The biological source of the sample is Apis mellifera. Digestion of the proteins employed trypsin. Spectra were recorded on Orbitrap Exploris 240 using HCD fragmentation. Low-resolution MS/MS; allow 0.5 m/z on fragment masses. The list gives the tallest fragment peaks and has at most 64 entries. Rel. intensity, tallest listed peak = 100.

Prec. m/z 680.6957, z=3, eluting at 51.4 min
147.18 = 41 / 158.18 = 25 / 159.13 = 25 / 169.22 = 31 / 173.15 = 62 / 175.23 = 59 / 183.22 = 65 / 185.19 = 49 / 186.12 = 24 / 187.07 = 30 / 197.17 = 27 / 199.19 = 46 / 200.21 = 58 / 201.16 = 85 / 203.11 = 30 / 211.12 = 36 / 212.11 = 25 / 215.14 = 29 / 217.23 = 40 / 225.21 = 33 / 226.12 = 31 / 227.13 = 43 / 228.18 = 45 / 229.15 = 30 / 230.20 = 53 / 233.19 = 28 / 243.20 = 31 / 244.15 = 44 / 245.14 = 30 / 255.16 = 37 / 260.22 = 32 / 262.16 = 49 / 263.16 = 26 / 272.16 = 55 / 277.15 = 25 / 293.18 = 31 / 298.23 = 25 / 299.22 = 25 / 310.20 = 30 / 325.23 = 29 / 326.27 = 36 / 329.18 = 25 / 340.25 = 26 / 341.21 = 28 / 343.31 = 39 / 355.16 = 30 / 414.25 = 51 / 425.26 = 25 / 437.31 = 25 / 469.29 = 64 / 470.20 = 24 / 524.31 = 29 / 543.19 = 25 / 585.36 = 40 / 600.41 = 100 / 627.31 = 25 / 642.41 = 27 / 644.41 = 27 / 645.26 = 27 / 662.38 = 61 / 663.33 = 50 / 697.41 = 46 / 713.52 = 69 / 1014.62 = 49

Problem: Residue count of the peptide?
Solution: 19 residues.

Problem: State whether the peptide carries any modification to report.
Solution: No, none.

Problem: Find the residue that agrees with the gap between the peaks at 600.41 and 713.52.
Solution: Observed 113.11, residue mass 113.08, matched to leucine or isoleucine (L/I).

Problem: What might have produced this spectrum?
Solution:
- NLDEGLAEAISTIIWAAPR [99%]

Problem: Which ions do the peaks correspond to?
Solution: 158.18: y(1)-NH3, 159.13: W immonium, 175.23: y(1), 200.21: a(2), 228.18: b(2), 272.16: y(2), 325.23: b(3)-H2O or y(3)-H2O, 326.27: b(3)-NH3 or y(3)-NH3, 343.31: y(3), 414.25: y(4), 600.41: y(5), 642.41: b(6), 713.52: y(6), 1014.62: y(9)

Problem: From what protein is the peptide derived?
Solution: IST1 homolog (727141, A0A7M7H6P4), residues 91 to 109.

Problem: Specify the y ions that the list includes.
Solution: y1, y2, y3, y4, y5, y6 and y9.